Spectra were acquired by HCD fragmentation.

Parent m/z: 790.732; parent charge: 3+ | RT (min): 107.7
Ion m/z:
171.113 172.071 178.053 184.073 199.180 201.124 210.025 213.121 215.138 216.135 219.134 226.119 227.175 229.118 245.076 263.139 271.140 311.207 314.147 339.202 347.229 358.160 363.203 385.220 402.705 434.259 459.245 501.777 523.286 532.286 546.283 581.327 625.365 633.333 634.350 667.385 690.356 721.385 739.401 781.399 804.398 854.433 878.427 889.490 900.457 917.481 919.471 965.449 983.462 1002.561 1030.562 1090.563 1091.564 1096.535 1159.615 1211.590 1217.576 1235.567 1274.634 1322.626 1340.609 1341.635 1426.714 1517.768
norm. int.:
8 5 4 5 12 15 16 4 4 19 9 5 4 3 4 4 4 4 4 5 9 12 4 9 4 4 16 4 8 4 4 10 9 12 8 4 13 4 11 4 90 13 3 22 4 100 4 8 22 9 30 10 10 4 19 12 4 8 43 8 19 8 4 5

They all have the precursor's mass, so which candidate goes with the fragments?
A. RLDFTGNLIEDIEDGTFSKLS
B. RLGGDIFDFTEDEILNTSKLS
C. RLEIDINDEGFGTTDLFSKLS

A, that is, RLDFTGNLIEDIEDGTFSKLS.

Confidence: firm
Marked peaks: {"int(GN)": 172.071, "int(LI-CO)": 199.180, "y2-H2O": 201.124, "int(SK)": 216.135, "y2": 219.134, "int(LI)": 227.175, "int(LD)": 229.118, "int(ED)": 245.076, "y3": 347.229, "int(IED)": 358.160, "int(FSK)": 363.203, "b3": 385.220, "b7++": 402.705, "y4": 434.259, "b8++": 459.245, "b4": 532.286, "y5": 581.327, "b5": 633.333, "b6": 690.356, "y7-H2O": 721.385, "y7": 739.401, "b7": 804.398, "y8": 854.433, "a8": 889.490, "b8-NH3": 900.457, "b8": 917.481, "y9-H2O": 965.449, "y9": 983.462, "b9": 1030.562, "y10": 1096.535, "b10": 1159.615, "y11": 1211.590, "b11": 1274.634, "y12-H2O": 1322.626, "y12": 1340.609}